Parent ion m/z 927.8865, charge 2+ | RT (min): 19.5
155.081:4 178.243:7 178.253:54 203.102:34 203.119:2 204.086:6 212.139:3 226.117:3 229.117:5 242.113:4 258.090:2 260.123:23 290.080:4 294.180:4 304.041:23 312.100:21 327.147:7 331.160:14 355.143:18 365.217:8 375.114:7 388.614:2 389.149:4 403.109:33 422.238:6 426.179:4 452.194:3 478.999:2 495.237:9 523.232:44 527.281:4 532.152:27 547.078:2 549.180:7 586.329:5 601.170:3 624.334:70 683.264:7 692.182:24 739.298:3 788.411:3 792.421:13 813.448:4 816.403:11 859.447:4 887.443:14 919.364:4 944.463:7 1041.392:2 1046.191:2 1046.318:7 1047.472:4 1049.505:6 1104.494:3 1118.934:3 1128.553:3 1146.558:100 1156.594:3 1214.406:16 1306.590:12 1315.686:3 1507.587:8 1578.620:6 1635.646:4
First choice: C(+57.02)C(+57.02)VEC(+57.02)PPC(+57.02)PAPPVAGPS
How sure: high, 99%
Modified residues: carbamidomethylation on C1, carbamidomethylation on C2, carbamidomethylation on C5 and carbamidomethylation on C8; Chemical formula: C76H119N21O25S4; Mass error: +0.8 ppm; Bonds covered: 9 of 16; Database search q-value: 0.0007; Protein: Immunoglobulin heavy constant gamma 2 (IGHG2, P01859); Observed mass: 1853.758 Da; Specificity: one end was not made by the enzyme
Ions assigned:
y2 203.102
y3 260.123
y4 331.160
y6 527.281
y7 624.334
y9 792.421
y11 1049.505
y12 1146.558
y13 1306.590
b4 549.180
y3-H2O 242.113
y12-H2O 1128.553
precursor-NH3(2+) 919.364
int(AGP) 226.117
int(PPV) 294.180
int(C(+57.02)PP) 355.143
int(APPV) 365.217
int(C(+57.02)VE) 389.149
int(PPVAG) 422.238
int(PC(+57.02)PA) 426.179
int(PPC(+57.02)P) 452.194
int(PPC(+57.02)PA) 523.232

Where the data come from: The sample was sourced from Homo sapiens. Proteins were cut into peptides with trypsin. Fragmentation was carried out by HCD, with Orbitrap Fusion Lumos as the instrument.